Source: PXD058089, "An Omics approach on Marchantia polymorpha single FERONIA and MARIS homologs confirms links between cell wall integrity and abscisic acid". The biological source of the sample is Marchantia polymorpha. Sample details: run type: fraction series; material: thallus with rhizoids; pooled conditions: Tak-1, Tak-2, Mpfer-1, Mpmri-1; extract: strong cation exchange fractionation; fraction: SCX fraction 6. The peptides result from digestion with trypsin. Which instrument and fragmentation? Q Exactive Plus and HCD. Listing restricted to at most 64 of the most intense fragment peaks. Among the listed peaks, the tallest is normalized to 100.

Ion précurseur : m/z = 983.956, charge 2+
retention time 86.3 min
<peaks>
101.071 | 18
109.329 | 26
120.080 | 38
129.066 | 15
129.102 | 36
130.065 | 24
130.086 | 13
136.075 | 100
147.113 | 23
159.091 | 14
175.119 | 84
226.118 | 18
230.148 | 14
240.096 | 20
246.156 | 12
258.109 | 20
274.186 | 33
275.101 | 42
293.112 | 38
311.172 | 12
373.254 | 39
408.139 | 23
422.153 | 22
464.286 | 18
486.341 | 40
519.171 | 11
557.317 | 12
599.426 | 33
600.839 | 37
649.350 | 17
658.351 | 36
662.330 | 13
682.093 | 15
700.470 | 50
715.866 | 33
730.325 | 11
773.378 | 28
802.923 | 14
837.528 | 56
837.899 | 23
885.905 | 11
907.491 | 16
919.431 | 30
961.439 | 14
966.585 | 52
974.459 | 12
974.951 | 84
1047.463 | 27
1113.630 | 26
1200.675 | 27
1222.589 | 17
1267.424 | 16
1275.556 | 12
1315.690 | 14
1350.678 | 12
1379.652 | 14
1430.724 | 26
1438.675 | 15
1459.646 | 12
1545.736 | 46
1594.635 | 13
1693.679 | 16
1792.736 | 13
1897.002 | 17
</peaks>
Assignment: (ac)-SYEDDDSFEHTLLVVR
Estimated confidence: almost certain, 99%
Modifications: acetylation on the N-terminus; Calculated mass: 1965.8956 Da; Share of listed intensity explained: 64%; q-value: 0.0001; Taxon: Marchantia polymorpha; Neutral mass: 1965.897 Da
Ions assigned:
- imm. F, 120.080
- imm. Y, 136.075
- y1, 175.119
- y2, 274.186
- b2-H2O, 275.101
- b2, 293.112
- y3, 373.254
- internal YED, 408.139
- b3, 422.153
- y4, 486.341
- b4-H2O, 519.171
- y9++, 557.317
- y5, 599.426
- y10++, 600.839
- y11-H2O++, 649.350
- y11++, 658.351
- y6, 700.470
- y12++, 715.866
- y13++, 773.378
- y7, 837.528
- y14++, 837.899
- y15++, 919.431
- prec-H2O++, 974.951
- y9, 1113.630
- y10, 1200.675
- b10, 1267.424
- y11, 1315.690
- y12, 1430.724
- y13, 1545.736
- b13, 1594.635